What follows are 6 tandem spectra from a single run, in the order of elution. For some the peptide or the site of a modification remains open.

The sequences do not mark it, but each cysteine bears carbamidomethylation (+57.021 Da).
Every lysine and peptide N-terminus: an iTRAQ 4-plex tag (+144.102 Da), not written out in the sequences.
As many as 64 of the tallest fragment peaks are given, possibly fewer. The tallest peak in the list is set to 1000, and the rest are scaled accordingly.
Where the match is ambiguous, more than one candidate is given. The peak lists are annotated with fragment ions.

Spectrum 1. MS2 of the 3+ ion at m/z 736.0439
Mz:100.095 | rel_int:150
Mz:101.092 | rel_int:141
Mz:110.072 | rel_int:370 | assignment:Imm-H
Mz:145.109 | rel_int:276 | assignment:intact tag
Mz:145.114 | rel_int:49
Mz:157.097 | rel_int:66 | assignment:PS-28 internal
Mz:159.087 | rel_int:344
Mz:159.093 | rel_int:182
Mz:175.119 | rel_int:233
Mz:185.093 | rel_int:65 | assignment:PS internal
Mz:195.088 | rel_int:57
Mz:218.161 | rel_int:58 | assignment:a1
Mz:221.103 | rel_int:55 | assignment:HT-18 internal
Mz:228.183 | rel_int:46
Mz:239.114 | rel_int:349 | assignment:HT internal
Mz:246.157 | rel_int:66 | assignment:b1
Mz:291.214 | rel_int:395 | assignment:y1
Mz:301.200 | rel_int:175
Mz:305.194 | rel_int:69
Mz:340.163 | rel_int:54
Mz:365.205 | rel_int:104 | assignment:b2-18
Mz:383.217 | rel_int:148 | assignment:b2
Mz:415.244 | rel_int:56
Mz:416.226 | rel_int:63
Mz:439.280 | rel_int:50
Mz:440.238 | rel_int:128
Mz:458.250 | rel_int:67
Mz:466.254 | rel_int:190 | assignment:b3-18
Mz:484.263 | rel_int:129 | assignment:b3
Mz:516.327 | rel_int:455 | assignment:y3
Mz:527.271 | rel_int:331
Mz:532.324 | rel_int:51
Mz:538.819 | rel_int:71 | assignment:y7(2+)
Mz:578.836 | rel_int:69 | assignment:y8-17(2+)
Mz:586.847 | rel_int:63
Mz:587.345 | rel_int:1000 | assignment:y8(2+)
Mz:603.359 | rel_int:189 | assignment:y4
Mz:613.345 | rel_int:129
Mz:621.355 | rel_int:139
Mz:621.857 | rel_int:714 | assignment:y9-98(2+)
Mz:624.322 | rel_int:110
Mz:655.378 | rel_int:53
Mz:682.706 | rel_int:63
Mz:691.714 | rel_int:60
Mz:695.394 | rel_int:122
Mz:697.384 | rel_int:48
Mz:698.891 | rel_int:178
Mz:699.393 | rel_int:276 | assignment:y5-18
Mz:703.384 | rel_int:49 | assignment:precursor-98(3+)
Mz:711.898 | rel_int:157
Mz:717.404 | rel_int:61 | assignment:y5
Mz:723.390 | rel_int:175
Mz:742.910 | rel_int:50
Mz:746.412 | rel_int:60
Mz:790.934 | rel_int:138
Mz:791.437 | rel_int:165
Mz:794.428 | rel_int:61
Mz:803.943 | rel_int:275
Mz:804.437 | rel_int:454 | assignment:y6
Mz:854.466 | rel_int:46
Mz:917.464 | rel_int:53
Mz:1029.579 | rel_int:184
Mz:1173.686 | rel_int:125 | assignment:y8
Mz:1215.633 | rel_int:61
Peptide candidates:
1) THTPSPTS(ph)PKSNSPQK (prob. 80%)
2) THTPS(ph)PTSPKSNSPQK (prob. 15%)
Protein: Adenylyl cyclase-associated protein 2 (Cap2, Q9CYT6)

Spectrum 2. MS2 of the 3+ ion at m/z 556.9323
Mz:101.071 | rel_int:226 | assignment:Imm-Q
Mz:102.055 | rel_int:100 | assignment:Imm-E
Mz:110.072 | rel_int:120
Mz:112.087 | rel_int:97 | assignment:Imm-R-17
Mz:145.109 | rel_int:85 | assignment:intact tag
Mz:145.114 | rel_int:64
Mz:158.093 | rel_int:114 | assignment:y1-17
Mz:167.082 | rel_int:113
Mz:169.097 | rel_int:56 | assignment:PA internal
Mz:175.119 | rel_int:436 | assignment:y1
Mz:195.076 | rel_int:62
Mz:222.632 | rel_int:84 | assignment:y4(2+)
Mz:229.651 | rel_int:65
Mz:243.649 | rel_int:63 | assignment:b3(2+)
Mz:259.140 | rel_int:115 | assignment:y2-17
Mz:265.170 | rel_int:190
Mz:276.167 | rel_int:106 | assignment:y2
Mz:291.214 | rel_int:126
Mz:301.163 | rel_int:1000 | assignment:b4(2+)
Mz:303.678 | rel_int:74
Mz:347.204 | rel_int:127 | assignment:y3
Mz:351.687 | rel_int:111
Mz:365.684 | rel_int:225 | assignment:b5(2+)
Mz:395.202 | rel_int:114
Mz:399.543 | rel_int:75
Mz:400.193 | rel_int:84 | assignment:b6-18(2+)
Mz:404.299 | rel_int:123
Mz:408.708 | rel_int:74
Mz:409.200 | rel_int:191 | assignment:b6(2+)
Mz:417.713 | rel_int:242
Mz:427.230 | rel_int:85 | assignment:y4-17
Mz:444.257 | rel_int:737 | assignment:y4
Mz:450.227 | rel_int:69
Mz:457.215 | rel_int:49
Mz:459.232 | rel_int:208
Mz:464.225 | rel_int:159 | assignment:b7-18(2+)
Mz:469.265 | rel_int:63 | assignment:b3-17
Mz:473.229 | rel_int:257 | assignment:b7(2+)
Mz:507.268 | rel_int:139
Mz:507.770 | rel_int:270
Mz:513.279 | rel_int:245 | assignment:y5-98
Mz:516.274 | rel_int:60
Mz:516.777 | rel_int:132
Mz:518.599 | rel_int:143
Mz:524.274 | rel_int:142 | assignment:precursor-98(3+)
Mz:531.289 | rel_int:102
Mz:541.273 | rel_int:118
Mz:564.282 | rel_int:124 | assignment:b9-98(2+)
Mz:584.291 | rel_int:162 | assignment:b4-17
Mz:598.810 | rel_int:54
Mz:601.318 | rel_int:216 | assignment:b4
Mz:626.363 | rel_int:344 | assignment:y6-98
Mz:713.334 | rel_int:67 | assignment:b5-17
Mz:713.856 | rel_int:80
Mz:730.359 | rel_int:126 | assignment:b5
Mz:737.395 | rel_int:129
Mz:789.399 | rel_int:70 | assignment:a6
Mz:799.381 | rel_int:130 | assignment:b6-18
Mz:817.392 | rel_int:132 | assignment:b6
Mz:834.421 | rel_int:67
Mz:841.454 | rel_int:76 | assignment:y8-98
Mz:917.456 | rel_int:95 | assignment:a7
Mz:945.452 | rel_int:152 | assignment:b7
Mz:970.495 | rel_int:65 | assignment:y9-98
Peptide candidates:
1) ARNDESQLS(ph)PATR (prob. 99%)
Protein: Plectin (Plec, Q9QXS1)
Residues the ladder does not order: A1-N3, L8-S9

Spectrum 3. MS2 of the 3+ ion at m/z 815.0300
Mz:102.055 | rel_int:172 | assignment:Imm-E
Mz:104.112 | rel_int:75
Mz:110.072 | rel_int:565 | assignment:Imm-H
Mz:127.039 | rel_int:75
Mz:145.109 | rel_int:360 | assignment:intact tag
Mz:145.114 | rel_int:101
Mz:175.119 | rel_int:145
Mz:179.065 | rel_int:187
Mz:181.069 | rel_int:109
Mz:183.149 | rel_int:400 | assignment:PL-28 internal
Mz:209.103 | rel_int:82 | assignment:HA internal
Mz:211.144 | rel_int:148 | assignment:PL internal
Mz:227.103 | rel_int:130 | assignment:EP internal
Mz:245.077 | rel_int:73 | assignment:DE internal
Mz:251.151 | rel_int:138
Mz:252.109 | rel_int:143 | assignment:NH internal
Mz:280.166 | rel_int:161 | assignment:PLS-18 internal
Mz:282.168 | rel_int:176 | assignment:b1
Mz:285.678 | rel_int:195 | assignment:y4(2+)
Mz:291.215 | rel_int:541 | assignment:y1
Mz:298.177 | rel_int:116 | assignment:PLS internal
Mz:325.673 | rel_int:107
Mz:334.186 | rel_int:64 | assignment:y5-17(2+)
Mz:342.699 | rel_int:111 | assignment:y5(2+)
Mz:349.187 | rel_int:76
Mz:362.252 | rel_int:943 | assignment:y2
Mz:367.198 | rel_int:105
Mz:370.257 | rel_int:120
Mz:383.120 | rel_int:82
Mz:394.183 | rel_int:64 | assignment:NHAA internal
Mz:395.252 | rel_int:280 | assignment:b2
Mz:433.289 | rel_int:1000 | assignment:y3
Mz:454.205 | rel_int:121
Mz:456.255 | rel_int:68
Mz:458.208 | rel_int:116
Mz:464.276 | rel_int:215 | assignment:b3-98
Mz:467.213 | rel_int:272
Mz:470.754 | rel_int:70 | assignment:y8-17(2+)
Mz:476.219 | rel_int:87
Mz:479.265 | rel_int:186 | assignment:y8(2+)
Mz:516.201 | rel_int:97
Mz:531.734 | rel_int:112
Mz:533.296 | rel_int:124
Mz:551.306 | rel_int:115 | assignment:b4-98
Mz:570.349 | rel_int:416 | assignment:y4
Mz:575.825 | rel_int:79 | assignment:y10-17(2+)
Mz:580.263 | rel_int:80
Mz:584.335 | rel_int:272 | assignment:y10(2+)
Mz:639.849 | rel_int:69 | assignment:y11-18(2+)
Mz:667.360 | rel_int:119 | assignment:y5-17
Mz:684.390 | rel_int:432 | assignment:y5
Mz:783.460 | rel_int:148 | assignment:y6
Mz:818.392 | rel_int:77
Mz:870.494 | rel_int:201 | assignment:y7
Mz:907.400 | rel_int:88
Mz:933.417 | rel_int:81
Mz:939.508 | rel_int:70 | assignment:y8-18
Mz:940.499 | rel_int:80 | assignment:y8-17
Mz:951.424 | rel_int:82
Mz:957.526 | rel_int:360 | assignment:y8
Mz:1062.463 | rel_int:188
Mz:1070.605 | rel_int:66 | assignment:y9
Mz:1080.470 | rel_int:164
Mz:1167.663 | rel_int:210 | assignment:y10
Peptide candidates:
1) HLS(ph)STS(ph)DDEPLSSVNHAAK (prob. 35%)
2) HLSS(ph)TS(ph)DDEPLSSVNHAAK (prob. 25%)
3) HLS(ph)ST(ph)SDDEPLSSVNHAAK (prob. 15%)
4) HLSS(ph)T(ph)SDDEPLSSVNHAAK (prob. 10%)
5) something else (prob. 15%)
Protein: Cap-specific mRNA (nucleoside-2'-O-)-methyltransferase 1 (Cmtr1, Q9DBC3)

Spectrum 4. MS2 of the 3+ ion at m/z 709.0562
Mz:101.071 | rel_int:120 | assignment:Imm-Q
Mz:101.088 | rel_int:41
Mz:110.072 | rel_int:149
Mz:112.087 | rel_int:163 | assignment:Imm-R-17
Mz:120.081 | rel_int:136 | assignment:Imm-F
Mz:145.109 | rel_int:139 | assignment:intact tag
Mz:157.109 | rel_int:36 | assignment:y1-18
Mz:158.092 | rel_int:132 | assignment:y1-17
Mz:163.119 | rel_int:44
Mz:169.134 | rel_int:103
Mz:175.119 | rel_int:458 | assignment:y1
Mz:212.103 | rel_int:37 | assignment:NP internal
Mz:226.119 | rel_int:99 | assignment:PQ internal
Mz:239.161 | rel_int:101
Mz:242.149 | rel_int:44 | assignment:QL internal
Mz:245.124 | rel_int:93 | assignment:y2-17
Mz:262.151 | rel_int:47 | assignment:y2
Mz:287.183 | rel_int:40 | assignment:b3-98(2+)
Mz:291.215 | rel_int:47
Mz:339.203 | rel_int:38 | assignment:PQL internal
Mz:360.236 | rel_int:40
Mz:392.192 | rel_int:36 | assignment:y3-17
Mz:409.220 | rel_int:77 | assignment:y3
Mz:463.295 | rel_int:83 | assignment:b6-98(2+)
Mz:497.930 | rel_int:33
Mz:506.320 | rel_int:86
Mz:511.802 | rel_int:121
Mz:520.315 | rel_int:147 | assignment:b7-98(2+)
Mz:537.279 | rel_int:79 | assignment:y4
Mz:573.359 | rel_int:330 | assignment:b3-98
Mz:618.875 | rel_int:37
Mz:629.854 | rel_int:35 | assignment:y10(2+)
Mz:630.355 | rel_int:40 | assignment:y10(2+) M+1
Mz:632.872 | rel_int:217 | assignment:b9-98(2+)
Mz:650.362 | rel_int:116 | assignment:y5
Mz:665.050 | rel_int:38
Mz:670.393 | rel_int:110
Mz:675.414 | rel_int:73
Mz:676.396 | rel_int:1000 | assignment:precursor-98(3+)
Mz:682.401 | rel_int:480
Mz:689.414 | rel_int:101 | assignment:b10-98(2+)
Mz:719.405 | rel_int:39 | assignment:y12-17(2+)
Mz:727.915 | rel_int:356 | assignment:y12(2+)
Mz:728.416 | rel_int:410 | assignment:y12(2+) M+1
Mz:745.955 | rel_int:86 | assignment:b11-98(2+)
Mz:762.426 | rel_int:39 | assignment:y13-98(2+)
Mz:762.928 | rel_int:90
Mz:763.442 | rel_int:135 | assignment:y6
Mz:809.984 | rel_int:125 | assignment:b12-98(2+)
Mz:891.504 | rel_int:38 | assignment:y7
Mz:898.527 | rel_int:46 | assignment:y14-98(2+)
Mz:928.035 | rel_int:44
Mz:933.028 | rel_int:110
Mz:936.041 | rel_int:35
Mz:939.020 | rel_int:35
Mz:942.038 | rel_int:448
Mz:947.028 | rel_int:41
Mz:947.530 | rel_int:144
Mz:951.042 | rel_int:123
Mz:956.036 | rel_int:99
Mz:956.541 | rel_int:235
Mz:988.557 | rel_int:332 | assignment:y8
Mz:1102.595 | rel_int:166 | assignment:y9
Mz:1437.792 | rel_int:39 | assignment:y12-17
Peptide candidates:
1) SKS(ph)PVRNPQLIQFSR (prob. 99%)
Protein: Meiosis regulator and mRNA stability factor 1 (Marf1, Q8BJ34)
Residues the ladder does not order: S1-S3, P4-V5

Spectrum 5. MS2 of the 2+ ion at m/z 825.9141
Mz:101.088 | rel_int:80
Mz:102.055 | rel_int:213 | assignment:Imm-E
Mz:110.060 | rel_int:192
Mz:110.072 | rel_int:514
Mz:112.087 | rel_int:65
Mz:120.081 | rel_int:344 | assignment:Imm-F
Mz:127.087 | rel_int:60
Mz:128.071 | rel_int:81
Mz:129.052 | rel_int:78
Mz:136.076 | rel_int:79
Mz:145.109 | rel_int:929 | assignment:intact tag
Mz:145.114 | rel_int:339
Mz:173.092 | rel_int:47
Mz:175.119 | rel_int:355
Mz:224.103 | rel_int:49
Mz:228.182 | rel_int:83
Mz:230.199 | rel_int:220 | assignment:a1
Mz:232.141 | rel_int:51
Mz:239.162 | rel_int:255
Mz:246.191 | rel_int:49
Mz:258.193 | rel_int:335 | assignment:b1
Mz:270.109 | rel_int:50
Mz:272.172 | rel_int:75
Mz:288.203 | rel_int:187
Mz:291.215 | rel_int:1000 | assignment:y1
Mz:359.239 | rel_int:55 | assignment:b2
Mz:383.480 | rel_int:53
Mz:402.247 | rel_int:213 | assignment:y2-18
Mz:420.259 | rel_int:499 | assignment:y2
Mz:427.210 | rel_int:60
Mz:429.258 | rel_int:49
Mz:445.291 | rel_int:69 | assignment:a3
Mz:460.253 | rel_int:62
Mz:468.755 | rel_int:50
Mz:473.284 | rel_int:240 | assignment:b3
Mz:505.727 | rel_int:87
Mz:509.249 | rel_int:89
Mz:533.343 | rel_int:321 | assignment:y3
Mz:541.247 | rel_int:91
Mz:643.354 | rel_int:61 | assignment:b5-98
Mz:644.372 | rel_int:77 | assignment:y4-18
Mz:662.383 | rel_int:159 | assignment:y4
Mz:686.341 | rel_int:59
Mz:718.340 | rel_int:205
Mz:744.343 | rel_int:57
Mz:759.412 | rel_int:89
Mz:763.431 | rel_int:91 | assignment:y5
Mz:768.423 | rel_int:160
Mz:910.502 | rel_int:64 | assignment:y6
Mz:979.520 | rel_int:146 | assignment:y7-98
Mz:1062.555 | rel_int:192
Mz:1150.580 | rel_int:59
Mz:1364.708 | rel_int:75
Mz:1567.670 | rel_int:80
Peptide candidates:
1) LTNTS(ph)FTEIEK (prob. 85%)
2) LTNT(ph)SFTEIEK (prob. 10%)
Protein: ADP-ribosylation factor GTPase-activating protein 3 (Arfgap3, Q9D8S3)
Residues the ladder does not order: T4-S5

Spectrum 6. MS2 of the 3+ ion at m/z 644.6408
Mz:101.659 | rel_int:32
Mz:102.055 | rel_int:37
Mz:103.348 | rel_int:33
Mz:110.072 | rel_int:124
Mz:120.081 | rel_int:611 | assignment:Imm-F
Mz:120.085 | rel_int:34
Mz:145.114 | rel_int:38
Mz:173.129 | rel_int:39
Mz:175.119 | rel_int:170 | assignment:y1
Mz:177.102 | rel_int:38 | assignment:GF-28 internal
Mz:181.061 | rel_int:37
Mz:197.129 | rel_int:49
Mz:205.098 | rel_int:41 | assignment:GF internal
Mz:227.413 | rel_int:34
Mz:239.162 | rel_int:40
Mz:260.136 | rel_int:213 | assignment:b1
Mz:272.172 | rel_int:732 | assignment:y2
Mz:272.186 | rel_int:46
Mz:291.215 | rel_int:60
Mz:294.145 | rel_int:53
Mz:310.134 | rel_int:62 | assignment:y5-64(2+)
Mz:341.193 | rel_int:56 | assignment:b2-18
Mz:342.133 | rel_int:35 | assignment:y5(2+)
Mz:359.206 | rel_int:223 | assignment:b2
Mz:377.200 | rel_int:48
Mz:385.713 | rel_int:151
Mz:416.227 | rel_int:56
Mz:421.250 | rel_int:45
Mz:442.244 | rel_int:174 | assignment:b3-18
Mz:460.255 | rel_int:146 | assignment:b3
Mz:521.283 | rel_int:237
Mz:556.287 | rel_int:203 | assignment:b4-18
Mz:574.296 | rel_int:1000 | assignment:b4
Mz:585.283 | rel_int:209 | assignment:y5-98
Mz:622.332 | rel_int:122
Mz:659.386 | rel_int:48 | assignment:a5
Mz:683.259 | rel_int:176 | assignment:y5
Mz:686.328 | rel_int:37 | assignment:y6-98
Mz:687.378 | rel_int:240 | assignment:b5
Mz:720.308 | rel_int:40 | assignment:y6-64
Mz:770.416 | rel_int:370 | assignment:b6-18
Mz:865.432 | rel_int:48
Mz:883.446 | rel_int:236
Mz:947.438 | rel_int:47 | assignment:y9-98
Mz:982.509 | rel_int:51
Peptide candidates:
1) DVTNLTVGGFTPM(ox)S(ph)PR (prob. 99%)
Protein: Transcription elongation factor SPT5 (Supt5h, O55201)
Residues the ladder does not order: T6-T11, P12-S14

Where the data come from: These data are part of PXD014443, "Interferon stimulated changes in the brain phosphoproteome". The sample originates from Mus musculus. The study asks how type I interferon (IFN-α) changes protein phosphorylation in the brain. Primary mouse microglia and astrocytes were treated with IFN-α for 0, 5, 15 and 30 min, and cerebella of transgenic GIFN39 mice with brain-targeted IFN-α production were compared with wild-type mice. Conditions were multiplexed with isobaric labels, and peptides were split into phospho-enriched and non-phosphorylated populations with HILIC fractionation. Sample details: material: primary astrocytes; extract: singly phosphorylated peptides; fraction: 2. The protein sample was treated with trypsin for digestion. Measured on Q Exactive.